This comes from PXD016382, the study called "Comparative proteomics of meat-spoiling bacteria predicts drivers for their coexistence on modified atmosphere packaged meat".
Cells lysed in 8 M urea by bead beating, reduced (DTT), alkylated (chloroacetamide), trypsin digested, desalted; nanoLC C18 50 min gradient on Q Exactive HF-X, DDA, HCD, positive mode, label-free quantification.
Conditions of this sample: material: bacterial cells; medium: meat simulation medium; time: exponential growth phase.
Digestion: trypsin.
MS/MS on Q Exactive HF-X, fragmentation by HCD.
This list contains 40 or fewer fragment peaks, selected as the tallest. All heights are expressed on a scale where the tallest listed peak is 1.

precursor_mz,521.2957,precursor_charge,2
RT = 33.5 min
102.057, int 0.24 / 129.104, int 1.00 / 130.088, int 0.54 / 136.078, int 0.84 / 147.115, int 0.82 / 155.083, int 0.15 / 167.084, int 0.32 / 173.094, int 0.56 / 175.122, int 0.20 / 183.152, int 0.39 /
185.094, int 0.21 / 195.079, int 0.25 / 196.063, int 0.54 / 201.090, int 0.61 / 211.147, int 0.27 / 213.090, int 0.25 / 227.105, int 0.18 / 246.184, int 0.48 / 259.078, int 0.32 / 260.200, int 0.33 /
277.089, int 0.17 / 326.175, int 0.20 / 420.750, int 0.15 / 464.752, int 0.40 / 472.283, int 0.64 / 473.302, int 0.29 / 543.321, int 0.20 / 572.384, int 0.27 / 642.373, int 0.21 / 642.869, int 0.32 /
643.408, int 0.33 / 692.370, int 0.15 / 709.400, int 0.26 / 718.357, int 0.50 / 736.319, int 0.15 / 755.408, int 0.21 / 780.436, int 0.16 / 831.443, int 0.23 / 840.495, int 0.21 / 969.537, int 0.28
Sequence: LPIGQATADR
Match confidence: good
Modifications: none; Formula: C44H76N14O15; Precursor error: +14.8 ppm; Matched intensity: 14%; Backbone bonds with an ion: 4 of 9; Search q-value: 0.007; Stretches of unproven order: G4-D9
Assignments:
y1: 175.122
y7: 718.357
y8: 831.443
y9²⁺: 464.752
b2: 211.147
a2: 183.152